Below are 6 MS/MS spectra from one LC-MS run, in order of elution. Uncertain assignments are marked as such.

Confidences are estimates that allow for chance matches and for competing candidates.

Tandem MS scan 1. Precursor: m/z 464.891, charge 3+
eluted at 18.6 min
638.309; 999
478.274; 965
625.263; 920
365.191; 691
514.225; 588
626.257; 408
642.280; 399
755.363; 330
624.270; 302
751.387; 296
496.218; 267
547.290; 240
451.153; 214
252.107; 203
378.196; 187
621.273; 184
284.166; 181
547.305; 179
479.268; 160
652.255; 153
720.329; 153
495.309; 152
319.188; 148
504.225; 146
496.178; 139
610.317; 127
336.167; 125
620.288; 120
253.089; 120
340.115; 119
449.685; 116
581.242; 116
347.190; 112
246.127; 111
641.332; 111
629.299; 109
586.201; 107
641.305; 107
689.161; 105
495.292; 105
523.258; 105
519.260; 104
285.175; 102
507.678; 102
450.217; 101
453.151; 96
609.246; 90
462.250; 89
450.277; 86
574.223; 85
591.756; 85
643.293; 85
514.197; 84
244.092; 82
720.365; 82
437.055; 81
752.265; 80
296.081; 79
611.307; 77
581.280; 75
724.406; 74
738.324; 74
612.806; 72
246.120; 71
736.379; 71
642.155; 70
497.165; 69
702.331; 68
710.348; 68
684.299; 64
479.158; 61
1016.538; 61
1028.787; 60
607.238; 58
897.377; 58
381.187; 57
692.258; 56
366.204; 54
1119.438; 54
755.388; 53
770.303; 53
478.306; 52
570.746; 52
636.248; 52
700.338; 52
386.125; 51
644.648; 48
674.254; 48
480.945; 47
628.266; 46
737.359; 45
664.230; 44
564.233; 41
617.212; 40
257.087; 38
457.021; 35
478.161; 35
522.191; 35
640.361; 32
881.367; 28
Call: HNIIC(+57.02)LQN(+0.98)DHK 90%
Molecular formula: C58H93N19O19S
Intensity explained: 41%
Fragment assignments: b5 at 638.309 | b4 at 478.274 | b3 at 365.191 | y4 at 514.225 | y5 at 642.280 | y6 at 755.363 | y5-H2O at 624.270 | b6 at 751.387 | b2 at 252.107 | b5-NH3 at 621.273 | y2 at 284.166 | int. QN(+0.98)DH at 496.178 | b5-H2O at 620.288 | y7-NH3^2 at 449.685 | a4 at 450.277 | int. QN(+0.98) at 244.092 | y7-H2O at 897.377 | y3-H2O at 381.187 | y6-H2O at 737.359

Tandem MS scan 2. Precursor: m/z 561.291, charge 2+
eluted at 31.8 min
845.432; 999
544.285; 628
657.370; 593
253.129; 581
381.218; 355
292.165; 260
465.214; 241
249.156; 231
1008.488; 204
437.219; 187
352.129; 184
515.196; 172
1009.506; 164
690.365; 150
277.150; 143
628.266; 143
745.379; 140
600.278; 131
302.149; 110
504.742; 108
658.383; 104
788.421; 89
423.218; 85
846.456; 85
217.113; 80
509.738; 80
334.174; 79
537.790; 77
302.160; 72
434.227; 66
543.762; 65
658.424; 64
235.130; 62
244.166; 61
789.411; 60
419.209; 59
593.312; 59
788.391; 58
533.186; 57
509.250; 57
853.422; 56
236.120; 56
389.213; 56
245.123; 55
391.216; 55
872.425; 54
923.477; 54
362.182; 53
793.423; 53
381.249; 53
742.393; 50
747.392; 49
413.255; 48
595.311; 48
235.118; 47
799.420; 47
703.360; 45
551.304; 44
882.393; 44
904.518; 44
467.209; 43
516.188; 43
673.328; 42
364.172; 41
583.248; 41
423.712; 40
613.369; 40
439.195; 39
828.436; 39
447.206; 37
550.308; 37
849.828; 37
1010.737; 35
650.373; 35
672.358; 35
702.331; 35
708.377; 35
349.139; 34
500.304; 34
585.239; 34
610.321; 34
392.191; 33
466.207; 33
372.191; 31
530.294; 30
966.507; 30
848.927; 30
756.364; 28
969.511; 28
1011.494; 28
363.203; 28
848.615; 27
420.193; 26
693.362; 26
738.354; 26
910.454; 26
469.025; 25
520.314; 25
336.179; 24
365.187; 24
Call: LYGMIYKPH 85%; or LYGMLYKPH 15%
The sequence fits with Ile and with Leu.
Molecular formula: C54H80N12O12S
Intensity explained: 54%
Fragment assignments under the best match: y7 at 845.432 | y4 at 544.285 | y5 at 657.370 | y2 at 253.129 | y3 at 381.218 | int. YK at 292.165 | b4 at 465.214 | a2 at 249.156 | y8 at 1008.488 | a4 at 437.219 | int. YGM at 352.129 | b2 at 277.150 | int. GMI at 302.149 | y8^2 at 504.742 | y7^2 at 423.218 | b3 at 334.174 | y2-H2O at 235.118 | b4-H2O at 447.206 | b8 at 966.507

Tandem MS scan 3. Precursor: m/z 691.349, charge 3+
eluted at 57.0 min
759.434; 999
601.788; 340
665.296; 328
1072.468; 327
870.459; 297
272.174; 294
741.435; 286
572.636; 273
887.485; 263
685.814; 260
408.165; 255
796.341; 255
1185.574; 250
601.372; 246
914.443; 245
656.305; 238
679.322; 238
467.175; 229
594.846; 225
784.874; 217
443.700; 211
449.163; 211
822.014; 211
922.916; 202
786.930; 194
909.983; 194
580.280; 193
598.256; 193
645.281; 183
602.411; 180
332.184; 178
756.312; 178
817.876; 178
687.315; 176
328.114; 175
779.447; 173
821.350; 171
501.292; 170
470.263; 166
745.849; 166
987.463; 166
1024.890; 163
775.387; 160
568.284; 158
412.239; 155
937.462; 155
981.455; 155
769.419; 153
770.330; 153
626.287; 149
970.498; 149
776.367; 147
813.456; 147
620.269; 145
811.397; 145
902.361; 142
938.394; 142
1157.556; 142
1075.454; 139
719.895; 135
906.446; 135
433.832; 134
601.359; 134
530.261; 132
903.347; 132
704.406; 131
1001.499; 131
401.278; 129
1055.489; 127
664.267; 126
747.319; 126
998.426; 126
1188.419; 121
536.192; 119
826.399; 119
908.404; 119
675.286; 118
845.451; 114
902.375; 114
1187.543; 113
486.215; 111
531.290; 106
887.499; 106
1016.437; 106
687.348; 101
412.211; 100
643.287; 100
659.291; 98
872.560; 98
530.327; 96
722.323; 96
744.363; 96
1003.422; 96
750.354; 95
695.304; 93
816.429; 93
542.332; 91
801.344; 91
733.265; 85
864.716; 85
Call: YDVQHN(+0.98)GSLGLQGTAELLR 90%
Molecular formula: C89H142N26O31
Intensity explained: 21%
Fragment assignments: y7 at 759.434 | b10 at 1072.468 | y8-NH3 at 870.459 | y7-H2O at 741.435 | b13^2 at 685.814 | b7^2 at 408.165 | b11 at 1185.574 | y5 at 601.372 | b8 at 902.361 | a11 at 1157.556 | b9-NH3 at 998.426 | y8 at 887.499 | b5 at 643.287 | y4 at 530.327

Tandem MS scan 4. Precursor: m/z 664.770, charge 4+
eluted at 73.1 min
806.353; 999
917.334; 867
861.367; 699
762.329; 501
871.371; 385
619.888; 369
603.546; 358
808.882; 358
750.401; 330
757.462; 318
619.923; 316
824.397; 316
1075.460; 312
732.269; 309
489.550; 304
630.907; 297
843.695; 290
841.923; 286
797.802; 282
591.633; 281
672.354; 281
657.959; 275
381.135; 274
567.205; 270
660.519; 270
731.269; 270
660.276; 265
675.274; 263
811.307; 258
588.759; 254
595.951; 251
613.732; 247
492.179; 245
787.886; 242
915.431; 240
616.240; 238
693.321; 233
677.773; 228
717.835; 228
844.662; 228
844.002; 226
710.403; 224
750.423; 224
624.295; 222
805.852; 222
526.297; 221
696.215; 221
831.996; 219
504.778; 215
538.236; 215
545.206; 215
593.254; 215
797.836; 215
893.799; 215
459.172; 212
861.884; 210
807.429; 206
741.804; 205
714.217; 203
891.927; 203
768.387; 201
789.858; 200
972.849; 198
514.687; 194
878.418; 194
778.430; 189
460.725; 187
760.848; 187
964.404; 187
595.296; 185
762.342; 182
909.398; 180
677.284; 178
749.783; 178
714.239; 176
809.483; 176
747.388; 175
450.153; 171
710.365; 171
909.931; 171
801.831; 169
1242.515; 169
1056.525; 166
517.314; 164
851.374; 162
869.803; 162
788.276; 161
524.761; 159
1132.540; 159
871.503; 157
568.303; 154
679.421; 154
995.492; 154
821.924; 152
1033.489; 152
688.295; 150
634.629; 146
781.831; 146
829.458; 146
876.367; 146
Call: KPDC(+57.02)DDWESGLNAMEC(+57.02)ALHLEK with a calcium ion in place of two protons (+37.947 Da); the site is not settled 40%
Fragment assignments: b7 at 917.334 | y15-H2O^2 at 861.367 | y12^3 at 489.550 | b9^2 at 567.205 | prec-NH3^4 at 660.519 | b6 at 731.269 | prec-H2O^4 at 660.276 | b5 at 616.240 | y14^2 at 805.852 | y4 at 526.297 | b7^2 at 459.172 | b8-H2O^2 at 514.687 | y13^2 at 762.342 | y11^2 at 677.284 | b6-NH3 at 714.239

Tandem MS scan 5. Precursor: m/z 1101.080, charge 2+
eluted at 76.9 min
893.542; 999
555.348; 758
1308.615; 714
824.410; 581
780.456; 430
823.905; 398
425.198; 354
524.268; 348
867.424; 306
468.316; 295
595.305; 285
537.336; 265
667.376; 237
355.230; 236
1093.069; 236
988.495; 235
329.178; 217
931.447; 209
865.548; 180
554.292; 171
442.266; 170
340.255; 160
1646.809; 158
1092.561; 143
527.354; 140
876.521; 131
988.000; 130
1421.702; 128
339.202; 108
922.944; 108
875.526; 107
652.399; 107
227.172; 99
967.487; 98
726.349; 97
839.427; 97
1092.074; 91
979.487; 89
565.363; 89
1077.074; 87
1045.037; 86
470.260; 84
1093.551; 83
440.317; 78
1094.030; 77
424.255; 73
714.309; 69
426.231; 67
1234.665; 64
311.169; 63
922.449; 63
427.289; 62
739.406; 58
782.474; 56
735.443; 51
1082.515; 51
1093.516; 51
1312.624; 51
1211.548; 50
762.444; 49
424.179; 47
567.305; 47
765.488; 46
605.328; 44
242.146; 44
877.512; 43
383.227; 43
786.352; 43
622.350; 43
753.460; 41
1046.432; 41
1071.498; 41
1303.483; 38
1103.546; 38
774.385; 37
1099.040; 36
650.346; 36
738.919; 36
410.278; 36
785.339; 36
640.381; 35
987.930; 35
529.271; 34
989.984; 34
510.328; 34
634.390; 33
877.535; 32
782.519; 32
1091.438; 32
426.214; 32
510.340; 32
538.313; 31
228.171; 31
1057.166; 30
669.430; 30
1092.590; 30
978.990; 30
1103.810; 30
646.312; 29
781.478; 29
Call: ILLQSPQLPEDGALMAVYDK 99%
Molecular formula: C99H161N23O31S
Intensity explained: 77%
Fragment assignments: b8 at 893.542 | b5 at 555.348 | y12 at 1308.615 | y15^2 iso1 at 824.410 | b7 at 780.456 | y15^2 at 823.905 | y3 at 425.198 | y4 at 524.268 | y16^2 at 867.424 | b4 at 468.316 | y5 at 595.305 | b5-H2O at 537.336 | int. LLQ at 355.230 | prec-NH3^2 iso1 at 1093.069 | y18^2 iso1 at 988.495 | int. LQS at 329.178 | y17^2 at 931.447 | a8 at 865.548 | int. LLQS at 442.266 | b3 at 340.255 | y15 at 1646.809 | prec-NH3^2 at 1092.561 | a5 at 527.354 | b8-NH3 at 876.521 | y18^2 at 988.000 | y13 at 1421.702 | int. PQL at 339.202 | y17-NH3^2 at 922.944 | b8-H2O at 875.526 | b6 at 652.399 | b2 at 227.172 | y9 at 967.487 | y6 at 726.349 | y7 at 839.427 | prec-H2O^2 at 1092.074 | y18-NH3^2 at 979.487 | int. LQSP at 426.231 | b11 at 1234.665 | int. LQS-H2O at 311.169 | y17-H2O^2 at 922.449 | y10 at 1082.515 | y11 at 1211.548 | b7-H2O at 762.444 | b6-H2O at 634.390 | b5-NH3 at 538.313 | y18-H2O^2 at 978.990

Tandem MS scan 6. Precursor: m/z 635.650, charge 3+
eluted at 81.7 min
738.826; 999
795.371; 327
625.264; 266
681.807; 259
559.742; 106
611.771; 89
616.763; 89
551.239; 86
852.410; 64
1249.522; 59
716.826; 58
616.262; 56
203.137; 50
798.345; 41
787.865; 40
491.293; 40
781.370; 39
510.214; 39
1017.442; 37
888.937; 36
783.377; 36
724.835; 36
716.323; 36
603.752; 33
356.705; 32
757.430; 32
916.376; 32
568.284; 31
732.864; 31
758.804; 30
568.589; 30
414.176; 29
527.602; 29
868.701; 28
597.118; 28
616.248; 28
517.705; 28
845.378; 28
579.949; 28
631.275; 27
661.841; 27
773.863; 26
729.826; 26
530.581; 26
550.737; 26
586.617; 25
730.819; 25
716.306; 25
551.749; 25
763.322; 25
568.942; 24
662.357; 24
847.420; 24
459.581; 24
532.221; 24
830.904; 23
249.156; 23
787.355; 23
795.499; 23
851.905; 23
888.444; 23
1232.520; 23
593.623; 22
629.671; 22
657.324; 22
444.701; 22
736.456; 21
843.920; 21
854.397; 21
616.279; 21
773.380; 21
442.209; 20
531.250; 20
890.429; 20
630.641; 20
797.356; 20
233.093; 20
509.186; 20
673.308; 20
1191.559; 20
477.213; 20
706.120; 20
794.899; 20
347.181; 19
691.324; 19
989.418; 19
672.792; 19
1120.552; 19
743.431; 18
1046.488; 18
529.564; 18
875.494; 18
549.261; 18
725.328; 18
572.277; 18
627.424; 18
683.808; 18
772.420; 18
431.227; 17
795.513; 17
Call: TSGHDHPDVATMLNILAL 85%
Molecular formula: C82H133N23O27S
Intensity explained: 49%
Fragment assignments: b14^2 at 738.826 | b15^2 at 795.371 | b12^2 at 625.264 | b13^2 at 681.807 | b11^2 at 559.742 | b12 at 1249.522 | b12-H2O^2 at 616.262 | y2 at 203.137 | b10 at 1017.442 | b14-H2O^2 at 729.826 | b11-H2O^2 at 550.737 | b16^2 at 851.905 | int. TM at 233.093 | b13-H2O^2 at 672.792

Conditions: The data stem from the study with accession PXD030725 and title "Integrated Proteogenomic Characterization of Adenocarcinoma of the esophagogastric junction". Source organism: Homo sapiens. Sample conditions: material: esophagogastric junction tissue. Digestion protease: trypsin. Analysis was carried out on autoflex.